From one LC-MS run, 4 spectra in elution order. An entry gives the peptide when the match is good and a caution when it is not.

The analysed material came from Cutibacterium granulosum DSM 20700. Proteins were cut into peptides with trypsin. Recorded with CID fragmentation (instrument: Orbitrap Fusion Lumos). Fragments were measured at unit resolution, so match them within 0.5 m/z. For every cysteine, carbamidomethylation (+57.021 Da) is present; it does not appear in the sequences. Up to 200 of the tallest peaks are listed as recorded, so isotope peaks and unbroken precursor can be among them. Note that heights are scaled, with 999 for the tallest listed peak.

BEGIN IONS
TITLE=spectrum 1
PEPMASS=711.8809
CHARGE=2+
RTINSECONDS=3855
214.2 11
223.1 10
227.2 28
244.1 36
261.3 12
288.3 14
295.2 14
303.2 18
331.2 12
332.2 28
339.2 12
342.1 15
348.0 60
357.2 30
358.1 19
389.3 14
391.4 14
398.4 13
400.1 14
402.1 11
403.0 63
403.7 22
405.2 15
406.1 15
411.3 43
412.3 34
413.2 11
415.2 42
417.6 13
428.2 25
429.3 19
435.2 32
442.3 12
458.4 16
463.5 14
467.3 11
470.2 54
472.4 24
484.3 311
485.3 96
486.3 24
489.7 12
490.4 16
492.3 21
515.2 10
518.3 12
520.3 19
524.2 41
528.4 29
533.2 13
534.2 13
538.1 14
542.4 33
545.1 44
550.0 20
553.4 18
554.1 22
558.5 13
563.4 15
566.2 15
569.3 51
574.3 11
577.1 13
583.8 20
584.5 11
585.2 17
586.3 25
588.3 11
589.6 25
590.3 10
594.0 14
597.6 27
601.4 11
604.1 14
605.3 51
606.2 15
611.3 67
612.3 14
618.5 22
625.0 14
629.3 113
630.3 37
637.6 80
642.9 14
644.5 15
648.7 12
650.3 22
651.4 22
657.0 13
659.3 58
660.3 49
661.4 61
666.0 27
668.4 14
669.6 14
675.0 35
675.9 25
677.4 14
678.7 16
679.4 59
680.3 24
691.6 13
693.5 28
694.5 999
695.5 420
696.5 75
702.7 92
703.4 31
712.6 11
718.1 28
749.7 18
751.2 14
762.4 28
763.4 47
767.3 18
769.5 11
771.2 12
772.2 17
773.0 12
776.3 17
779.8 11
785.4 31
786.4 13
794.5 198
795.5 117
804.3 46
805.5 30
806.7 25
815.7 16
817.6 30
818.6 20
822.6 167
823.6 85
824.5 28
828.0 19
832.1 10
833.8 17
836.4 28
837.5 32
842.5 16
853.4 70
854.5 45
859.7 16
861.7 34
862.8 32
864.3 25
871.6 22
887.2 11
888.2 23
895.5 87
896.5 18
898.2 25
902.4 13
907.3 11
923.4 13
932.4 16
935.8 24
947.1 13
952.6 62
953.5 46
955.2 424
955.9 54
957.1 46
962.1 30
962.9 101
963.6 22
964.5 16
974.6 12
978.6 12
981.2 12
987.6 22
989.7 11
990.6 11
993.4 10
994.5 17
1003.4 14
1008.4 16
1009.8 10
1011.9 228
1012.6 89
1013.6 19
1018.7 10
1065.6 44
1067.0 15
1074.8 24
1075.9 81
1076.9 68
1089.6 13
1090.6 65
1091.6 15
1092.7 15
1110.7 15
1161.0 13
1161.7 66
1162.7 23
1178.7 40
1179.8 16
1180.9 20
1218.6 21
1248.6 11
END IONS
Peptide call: DQLIVFTGLSGSGK at M+1
Match probability: 0.35
Other candidates: something unlisted (0.65)
Identified fragments: 227.2 (b2-NH3), 244.1 (b2), 357.2 (b3), 435.2 (y5), 470.2 (b4), 569.3 (b5), 605.3 (y7), 606.2 (y7 isotope), 702.7 (precursor-H2O 2+), 817.6 (b7), 818.6 (b7 isotope), 836.4 (y9-NH3), 853.4 (y9), 854.5 (y9 isotope), 952.6 (y10), 953.5 (y10 isotope), 987.6 (b9), 1065.6 (y11), 1161.7 (y12-NH3), 1162.7 (y12-NH3 isotope), 1178.7 (y12), 1179.8 (y12 isotope), 1218.6 (b12)

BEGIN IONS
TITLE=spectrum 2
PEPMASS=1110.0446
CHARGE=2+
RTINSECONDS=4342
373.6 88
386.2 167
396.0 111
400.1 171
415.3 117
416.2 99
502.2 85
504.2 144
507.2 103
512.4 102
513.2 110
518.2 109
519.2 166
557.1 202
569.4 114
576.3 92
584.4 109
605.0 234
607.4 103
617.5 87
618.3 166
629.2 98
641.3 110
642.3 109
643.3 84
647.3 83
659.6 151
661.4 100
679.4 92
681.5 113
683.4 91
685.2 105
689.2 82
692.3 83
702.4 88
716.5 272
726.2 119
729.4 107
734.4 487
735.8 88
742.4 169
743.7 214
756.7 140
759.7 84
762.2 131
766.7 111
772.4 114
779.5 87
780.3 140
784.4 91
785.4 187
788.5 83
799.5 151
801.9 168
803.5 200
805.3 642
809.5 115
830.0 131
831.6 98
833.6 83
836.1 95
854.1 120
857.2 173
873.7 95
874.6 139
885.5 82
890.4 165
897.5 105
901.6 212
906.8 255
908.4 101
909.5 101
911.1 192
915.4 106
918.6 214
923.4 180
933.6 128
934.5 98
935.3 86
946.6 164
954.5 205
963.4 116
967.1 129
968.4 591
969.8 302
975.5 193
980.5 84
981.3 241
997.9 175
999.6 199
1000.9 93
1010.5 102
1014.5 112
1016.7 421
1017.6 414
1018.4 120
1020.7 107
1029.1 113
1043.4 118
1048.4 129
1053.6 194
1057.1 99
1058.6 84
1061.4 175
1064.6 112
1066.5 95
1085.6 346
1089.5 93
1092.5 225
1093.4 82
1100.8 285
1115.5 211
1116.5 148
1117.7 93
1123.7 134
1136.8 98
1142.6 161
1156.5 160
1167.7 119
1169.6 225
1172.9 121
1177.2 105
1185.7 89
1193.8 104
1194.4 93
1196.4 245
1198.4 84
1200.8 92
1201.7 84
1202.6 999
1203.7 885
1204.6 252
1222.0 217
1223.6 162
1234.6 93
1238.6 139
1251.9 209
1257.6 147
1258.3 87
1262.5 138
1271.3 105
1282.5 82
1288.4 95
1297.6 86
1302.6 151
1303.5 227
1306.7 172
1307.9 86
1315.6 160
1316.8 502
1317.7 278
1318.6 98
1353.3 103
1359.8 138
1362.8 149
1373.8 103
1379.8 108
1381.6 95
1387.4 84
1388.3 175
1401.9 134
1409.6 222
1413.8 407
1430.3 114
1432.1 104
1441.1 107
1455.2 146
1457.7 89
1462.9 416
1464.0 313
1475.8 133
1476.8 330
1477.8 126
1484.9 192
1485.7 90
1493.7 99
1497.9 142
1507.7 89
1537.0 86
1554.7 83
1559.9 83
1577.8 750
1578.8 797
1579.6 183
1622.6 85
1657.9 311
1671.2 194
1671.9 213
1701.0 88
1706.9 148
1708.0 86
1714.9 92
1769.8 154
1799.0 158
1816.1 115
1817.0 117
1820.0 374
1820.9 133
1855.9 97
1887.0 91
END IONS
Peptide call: NADVLKDFLSFYASQDEQK at M+1
Match probability: 0.99
Other candidates: none
Modifications: none | Elemental formula: C99H148N24O34 | Share of listed intensity explained: 26%
Identified fragments: 386.2 (y3-H2O), 513.2 (b5), 647.3 (y5), 734.4 (y6), 805.3 (y7), 885.5 (b8-H2O), 968.4 (y8), 999.6 (b9-NH3), 1016.7 (b9), 1085.6 (b10-H2O), 1100.8 (precursor-H2O 2+), 1115.5 (y9), 1116.5 (y9 isotope), 1202.6 (y10), 1203.7 (y10 isotope), 1315.6 (y11), 1413.8 (b12), 1462.9 (y12), 1464.0 (y12 isotope), 1577.8 (y13), 1578.8 (y13 isotope)

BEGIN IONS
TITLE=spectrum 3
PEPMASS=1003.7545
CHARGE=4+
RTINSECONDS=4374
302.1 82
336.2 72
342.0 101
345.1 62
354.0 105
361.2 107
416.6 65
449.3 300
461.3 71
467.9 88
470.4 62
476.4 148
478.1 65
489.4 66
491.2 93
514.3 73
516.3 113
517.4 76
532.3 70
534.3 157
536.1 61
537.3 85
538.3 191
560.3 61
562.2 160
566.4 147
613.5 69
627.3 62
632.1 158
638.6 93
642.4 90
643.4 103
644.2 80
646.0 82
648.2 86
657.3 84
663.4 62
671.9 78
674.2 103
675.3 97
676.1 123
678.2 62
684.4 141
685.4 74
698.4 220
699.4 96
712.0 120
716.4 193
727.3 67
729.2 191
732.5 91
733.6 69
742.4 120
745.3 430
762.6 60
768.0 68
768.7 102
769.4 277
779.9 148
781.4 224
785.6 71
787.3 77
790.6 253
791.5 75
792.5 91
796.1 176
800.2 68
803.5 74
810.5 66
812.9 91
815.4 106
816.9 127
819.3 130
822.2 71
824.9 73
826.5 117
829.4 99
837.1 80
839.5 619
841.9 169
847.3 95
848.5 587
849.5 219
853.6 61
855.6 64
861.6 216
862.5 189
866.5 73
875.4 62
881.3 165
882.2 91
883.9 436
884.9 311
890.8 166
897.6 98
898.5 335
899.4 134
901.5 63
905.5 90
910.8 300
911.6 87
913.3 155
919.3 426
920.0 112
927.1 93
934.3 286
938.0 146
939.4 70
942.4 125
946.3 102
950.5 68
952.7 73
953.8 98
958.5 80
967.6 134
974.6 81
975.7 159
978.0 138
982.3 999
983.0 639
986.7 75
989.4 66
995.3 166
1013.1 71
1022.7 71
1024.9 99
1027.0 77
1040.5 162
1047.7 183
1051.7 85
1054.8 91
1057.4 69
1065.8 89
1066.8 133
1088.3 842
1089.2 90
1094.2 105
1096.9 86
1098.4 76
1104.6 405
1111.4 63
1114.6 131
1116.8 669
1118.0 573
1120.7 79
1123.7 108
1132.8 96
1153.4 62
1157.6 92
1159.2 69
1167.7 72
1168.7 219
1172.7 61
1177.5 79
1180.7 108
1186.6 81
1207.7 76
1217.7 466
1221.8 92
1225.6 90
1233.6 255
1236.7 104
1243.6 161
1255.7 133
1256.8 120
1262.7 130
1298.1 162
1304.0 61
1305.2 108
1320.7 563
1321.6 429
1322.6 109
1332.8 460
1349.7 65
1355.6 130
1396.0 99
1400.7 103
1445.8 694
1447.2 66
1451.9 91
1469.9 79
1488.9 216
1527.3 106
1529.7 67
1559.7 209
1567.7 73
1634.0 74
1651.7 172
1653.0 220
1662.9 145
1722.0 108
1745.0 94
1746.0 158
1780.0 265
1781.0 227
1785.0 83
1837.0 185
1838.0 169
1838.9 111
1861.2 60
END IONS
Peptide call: ITEFATAIRDDSPAYQGPDPVAPPTFAMVIAAHAWQR at M+1
Match probability: 0.90
Other candidates: ITEFATAIRDDSPAYQ(deam)GPDPVAPPTFAMVIAAHAWQR (0.05)
Modifications: none | Elemental formula: C182H272N48O53S | Share of listed intensity explained: 28% | From protein: UPF0336 protein H641_09305 (H641_09305, U1ETZ8)
Identified fragments under the best match: 489.4 (y3), 491.2 (b4), 560.3 (y4), 562.2 (b5), 627.3 (y11 2+), 663.4 (b6), 716.4 (b7-H2O), 826.5 (b15 2+), 839.5 (y7), 848.5 (y15 2+), 883.9 (y16 2+), 919.3 (b17 2+), 952.7 (y8), 967.6 (b18 2+), 982.3 (y18 2+), 1051.7 (y9), 1088.3 (y20 2+), 1116.8 (y21 2+), 1180.7 (y22 2+), 1233.6 (b11), 1255.7 (b24 2+), 1320.7 (b12), 1321.6 (b12 isotope), 1400.7 (y12), 1447.2 (y27 2+), 1488.9 (b14), 1651.7 (b15), 1780.0 (b16), 1781.0 (b16 isotope), 1837.0 (b17), 1838.0 (b17 isotope)

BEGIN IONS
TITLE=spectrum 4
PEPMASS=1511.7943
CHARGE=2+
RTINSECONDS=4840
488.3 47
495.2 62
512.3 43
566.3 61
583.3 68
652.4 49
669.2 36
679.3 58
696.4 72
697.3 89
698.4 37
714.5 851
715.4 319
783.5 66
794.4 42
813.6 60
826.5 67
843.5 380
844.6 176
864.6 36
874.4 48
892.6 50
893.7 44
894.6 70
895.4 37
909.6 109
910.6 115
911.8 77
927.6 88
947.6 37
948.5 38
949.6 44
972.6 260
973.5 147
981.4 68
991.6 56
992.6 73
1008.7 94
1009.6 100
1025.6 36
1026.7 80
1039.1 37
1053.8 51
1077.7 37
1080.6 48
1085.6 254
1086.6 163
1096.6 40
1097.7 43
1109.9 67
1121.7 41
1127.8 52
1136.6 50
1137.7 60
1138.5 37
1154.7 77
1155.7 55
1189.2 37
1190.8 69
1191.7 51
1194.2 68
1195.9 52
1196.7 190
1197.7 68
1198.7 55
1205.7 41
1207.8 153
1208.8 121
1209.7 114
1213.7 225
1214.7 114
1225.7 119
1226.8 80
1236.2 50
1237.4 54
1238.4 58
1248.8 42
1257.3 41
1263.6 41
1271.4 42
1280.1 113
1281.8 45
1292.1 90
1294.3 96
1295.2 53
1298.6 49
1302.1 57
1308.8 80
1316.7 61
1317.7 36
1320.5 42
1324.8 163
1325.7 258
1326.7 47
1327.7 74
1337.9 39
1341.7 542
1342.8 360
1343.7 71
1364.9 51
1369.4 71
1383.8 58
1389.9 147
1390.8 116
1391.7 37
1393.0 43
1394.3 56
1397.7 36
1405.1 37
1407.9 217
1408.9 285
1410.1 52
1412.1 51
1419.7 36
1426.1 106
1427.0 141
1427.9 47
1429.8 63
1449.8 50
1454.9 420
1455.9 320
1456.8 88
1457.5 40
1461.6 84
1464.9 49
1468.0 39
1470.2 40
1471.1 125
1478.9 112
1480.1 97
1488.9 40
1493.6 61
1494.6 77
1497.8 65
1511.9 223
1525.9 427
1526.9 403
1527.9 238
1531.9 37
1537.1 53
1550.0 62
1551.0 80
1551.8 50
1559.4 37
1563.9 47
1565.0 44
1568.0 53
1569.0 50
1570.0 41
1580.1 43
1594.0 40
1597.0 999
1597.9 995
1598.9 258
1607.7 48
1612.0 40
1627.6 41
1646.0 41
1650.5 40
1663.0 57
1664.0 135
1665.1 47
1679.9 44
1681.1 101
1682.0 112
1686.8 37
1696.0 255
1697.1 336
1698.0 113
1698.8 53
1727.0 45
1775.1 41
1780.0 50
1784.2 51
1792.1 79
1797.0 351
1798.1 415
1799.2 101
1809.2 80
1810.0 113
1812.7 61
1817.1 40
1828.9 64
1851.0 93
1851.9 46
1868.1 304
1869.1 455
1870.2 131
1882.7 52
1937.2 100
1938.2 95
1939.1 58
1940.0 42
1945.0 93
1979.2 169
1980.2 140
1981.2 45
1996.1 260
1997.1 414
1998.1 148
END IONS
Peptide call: SLGSANAINVVQATVAALQ(deam)QLEEPEEIAR
Match probability: 0.50
Other candidates: SLGSANAINVVQATVAALQQ(deam)LEEPEEIAR (0.15); SLGSANAINVVQ(deam)ATVAALQQLEEPEEIAR (0.10); SLGSANAINVVQATVAALQQLEEPEEIAR at M+1 (0.05); something unlisted (0.20)
From protein: Small ribosomal subunit protein uS5 (rpsE, U1ETP5)
Identified fragments under the best match: 488.3 (y4), 512.3 (b6-H2O), 714.5 (y6 or b8), 826.5 (y7-NH3), 843.5 (y7), 844.6 (y7 isotope), 909.6 (b10-H2O), 910.6 (b10-NH3), 911.8 (b10-NH3 isotope), 927.6 (b10), 972.6 (y8), 973.5 (y8 isotope), 1008.7 (b11-H2O), 1009.6 (b11-NH3), 1026.7 (b11), 1085.6 (y9), 1086.6 (y9 isotope), 1137.7 (b12-NH3), 1154.7 (b12), 1155.7 (b12 isotope), 1196.7 (y10-NH3), 1207.8 (b13-H2O), 1208.8 (b13-H2O isotope), 1213.7 (y10), 1214.7 (y10 isotope), 1225.7 (b13), 1226.8 (b13 isotope), 1308.8 (b14-H2O), 1324.8 (y11-H2O), 1325.7 (y11-NH3), 1326.7 (y11-NH3 isotope), 1342.8 (y11), 1343.7 (y11 isotope), 1407.9 (b15-H2O), 1408.9 (b15-NH3), 1455.9 (y12), 1456.8 (y12 isotope), 1478.9 (b16-H2O), 1480.1 (b16-H2O isotope), 1526.9 (y13), 1527.9 (y13 isotope), 1550.0 (b17-H2O), 1551.0 (b17-NH3), 1551.8 (b17-NH3 isotope), 1568.0 (b17), 1569.0 (b17 isotope), 1597.9 (y14), 1598.9 (y14 isotope), 1663.0 (b18-H2O), 1664.0 (b18-NH3), 1665.1 (b18-NH3 isotope), 1681.1 (b18), 1682.0 (b18 isotope), 1697.1 (y15), 1698.0 (y15 isotope), 1780.0 (y16-H2O), 1792.1 (b19-H2O), 1810.0 (b19), 1851.0 (y17-H2O), 1851.9 (y17-H2O isotope), 1869.1 (y17), 1870.2 (y17 isotope), 1997.1 (y18), 1998.1 (y18 isotope)